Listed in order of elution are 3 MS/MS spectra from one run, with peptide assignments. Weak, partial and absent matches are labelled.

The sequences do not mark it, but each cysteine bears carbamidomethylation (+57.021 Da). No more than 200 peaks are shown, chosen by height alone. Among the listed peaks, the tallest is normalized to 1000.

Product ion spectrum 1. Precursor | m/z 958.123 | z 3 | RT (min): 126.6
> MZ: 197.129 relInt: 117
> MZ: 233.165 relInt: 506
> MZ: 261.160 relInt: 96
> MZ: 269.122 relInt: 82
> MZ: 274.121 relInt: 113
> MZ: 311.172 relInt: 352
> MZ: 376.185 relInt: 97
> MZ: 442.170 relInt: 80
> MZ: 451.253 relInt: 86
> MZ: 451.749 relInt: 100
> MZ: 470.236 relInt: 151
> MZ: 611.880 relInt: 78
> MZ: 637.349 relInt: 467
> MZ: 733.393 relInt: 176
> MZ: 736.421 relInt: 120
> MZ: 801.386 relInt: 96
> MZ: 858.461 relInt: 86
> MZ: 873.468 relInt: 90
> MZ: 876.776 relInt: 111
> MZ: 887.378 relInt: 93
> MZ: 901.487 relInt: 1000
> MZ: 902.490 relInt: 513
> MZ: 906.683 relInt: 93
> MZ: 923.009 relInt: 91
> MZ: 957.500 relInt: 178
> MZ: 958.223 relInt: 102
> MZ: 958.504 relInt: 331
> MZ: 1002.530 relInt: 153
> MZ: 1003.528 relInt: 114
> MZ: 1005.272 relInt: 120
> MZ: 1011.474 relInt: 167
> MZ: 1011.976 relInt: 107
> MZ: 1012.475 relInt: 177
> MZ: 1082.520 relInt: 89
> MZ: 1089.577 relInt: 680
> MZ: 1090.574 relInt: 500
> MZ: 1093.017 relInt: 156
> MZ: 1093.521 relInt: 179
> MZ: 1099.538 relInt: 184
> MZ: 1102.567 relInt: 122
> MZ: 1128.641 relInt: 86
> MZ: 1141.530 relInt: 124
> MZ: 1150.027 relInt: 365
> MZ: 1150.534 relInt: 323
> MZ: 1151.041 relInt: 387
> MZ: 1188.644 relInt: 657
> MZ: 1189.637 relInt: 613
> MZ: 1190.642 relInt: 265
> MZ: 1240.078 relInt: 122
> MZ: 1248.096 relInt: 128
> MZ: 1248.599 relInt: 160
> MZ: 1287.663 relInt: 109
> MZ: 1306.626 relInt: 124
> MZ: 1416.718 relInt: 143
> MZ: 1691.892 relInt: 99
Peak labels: y5 (637.349), y6 (736.421), y7 (873.468), y9 (1102.567), y11 (1287.663), y12 (1416.718), y17++ (1011.474), y18++ (1093.017), y19++ (1150.027), y21++ (1248.096), b2 (261.160), b3 (376.185), y19-NH3++ (1141.530), a2 (233.165), internal-PVN (311.172), y17++ M+1 (1011.976), y17++ M+2 (1012.475), y18++ M+1 (1093.521), y19++ M+1 (1150.534), y19++ M+2 (1151.041), y21++ M+1 (1248.599)
Proposed peptide: FLDPVNYSENFQENATQHVAMFLR via the M+2 peak, 90%
Mods: none; Explained intensity: 37%; Backbone bonds with an ion: 11 of 23

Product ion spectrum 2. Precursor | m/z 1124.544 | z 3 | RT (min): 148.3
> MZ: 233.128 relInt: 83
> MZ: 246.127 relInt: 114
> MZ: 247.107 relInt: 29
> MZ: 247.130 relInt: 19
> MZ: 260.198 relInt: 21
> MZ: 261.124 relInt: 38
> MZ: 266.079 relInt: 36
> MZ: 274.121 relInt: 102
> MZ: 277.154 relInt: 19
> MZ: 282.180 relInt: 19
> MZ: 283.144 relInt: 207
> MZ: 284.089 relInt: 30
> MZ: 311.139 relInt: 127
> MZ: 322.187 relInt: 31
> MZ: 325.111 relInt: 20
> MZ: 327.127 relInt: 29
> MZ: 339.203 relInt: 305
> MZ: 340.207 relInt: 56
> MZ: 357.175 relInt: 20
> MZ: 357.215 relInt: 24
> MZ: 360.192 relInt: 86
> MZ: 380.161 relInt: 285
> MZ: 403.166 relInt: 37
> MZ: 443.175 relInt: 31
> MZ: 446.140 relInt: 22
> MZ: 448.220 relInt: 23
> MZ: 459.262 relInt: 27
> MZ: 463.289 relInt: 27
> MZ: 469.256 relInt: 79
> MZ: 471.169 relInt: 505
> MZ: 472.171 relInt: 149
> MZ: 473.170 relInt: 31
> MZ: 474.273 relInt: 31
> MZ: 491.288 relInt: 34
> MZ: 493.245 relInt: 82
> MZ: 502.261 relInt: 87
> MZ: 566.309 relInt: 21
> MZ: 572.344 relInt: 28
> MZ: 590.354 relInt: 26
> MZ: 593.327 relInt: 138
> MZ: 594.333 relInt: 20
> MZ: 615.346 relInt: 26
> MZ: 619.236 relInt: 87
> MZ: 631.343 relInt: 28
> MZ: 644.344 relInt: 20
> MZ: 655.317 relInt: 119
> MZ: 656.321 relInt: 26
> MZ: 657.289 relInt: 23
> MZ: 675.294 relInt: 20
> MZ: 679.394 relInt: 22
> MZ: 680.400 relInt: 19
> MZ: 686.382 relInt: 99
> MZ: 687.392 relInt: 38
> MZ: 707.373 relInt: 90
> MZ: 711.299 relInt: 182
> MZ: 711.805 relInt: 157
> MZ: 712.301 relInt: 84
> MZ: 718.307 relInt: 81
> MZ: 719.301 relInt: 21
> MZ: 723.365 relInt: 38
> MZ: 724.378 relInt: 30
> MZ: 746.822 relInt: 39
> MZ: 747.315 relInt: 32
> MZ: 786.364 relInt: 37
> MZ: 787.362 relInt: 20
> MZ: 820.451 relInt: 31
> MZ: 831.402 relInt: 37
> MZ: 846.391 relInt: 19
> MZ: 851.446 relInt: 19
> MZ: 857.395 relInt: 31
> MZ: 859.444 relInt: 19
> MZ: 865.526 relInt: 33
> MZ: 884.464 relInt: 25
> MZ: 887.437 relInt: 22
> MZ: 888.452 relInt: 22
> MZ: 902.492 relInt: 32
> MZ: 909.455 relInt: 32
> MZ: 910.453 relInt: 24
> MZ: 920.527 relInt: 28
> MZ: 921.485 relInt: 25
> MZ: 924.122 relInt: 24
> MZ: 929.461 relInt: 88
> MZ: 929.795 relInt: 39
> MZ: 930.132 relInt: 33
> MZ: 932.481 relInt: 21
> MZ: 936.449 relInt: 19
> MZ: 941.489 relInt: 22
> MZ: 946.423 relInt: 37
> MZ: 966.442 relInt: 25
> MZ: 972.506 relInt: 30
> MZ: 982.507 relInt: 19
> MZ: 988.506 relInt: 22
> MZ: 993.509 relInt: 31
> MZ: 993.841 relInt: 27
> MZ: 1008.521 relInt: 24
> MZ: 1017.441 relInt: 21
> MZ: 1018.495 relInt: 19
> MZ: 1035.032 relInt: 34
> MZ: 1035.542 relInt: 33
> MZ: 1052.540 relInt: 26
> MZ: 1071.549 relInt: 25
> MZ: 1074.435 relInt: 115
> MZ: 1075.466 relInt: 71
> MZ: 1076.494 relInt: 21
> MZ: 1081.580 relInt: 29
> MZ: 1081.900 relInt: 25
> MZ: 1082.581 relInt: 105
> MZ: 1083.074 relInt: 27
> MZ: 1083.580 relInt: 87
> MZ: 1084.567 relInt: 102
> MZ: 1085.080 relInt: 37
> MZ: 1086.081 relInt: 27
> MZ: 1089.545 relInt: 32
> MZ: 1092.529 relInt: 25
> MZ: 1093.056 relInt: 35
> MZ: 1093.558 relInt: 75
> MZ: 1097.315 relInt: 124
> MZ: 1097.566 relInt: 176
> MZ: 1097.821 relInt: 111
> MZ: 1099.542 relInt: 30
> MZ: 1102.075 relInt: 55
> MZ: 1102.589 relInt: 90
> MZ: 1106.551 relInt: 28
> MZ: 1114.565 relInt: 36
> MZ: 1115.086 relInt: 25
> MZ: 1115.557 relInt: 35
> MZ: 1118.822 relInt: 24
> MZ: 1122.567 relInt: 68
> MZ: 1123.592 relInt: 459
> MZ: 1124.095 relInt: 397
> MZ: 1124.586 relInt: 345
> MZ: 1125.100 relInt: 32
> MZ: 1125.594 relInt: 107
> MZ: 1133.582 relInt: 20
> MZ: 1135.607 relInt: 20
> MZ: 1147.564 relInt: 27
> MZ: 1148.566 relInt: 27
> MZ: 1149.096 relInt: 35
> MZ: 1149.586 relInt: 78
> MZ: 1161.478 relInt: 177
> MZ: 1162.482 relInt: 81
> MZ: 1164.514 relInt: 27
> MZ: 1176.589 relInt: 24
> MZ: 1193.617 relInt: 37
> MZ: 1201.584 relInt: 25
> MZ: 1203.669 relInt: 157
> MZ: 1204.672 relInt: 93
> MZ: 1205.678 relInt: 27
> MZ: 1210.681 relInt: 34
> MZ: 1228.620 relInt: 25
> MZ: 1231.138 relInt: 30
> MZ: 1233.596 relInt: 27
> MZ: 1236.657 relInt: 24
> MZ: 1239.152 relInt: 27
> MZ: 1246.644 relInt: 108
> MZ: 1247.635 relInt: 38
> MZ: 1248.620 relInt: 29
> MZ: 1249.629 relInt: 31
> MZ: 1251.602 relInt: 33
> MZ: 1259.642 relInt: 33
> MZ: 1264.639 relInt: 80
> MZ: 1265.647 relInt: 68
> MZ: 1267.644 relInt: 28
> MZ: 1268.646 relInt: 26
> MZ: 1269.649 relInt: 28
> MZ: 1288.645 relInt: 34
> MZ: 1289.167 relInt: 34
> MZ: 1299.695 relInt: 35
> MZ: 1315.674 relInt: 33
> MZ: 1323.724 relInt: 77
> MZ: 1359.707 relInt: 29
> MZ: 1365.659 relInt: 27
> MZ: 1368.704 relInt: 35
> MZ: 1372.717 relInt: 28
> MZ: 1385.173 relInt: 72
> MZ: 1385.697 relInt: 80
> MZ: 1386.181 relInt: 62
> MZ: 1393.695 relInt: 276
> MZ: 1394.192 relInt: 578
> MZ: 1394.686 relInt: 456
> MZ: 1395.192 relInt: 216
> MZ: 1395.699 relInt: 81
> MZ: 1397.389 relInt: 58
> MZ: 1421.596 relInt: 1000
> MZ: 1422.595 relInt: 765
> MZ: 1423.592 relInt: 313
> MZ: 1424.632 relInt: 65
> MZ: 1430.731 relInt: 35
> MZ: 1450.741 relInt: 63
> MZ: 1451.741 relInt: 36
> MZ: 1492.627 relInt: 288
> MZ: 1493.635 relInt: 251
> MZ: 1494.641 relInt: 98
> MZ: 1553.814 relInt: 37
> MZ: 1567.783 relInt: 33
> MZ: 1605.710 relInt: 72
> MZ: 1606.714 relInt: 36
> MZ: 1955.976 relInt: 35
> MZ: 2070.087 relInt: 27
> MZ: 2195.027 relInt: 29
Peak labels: y5 (593.327), y6 (707.373), y7 (820.451), y9 (1082.581), y10 (1210.681), y13 (1553.814), y17 (1955.976), y18++ (1035.032), y19++ (1084.567), y20++ (1149.096), y24++ (1394.192), y25++ (1450.741), b2 (311.139), b3 (471.169), b8 (1074.435), y8-NH3 (902.492), y24-H2O++ (1385.173), y24-NH3++ (1385.697), a2 (283.144), a3 (443.175), internal-DIK (357.215), b3 M+1 (472.171), b3 M+2 (473.170), y5 M+1 (594.333), y18++ M+1 (1035.542), y9 M+1 (1083.580), y24++ M+1 (1394.686), y24++ M+2 (1395.192), y24++ M+3 (1395.699)
Proposed peptide: FYCLPDN[+0.9840]YEVIDSSLDDIKYVLNPTFTK via the M+1 peak, 80% or FYCLPDNYEVIDSSLDDIKYVLNPTFTK via the M+2 peak, 10%
Deamidation and a 13C precursor both add about 1 Da.

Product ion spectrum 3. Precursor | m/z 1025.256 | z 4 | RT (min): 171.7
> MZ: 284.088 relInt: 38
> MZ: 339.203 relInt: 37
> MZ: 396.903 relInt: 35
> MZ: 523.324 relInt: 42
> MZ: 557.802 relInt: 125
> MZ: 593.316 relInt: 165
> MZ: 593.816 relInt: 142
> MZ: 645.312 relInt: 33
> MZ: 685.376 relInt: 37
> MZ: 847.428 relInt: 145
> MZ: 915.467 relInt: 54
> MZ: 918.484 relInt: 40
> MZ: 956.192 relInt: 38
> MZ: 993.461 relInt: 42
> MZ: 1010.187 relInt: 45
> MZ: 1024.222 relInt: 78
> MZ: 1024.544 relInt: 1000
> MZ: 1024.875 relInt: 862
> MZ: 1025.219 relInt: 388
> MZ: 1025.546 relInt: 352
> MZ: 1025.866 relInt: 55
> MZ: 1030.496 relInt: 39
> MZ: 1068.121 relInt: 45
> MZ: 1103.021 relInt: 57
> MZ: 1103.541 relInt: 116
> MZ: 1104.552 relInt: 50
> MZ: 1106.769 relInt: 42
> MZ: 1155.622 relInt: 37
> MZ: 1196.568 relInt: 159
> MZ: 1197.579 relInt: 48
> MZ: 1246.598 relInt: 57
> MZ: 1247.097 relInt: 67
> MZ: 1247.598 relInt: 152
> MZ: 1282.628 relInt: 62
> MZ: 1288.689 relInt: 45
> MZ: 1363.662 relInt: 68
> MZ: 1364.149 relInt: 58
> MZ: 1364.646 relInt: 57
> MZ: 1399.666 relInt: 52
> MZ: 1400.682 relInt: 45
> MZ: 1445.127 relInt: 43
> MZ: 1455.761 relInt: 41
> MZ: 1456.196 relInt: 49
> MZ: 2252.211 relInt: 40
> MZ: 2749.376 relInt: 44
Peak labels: y19++ (1103.541), y20++ (1196.568), y22++ (1282.628), y24++ (1399.666), y25++ (1456.196), b7 (847.428), b10++ (557.802), b11++ (593.316), b13++ (685.376), internal-PGLA (339.203), internal-PGLALA (523.324), b11++ M+1 (593.816)
Proposed peptide: SQQDKLFPGLALAYATWFAASGVYKEFLNQSEN[+0.9840]WSK via the M+2 peak, 30% or SQQDKLFPGLALAYATWFAASGVYKEFLN[+0.9840]QSENWSK via the M+2 peak, 20% or SQQDKLFPGLALAYATWFAASGVYKEFLNQ[+0.9840]SENWSK via the M+2 peak, 10%

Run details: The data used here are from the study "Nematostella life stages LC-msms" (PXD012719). Sample from Nematostella vectensis. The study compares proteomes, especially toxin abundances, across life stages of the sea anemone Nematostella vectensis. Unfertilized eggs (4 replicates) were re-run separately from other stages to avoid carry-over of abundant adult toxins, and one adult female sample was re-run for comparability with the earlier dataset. Proteins were subjected to digestion with trypsin. MS/MS on Q Exactive, fragmentation by HCD.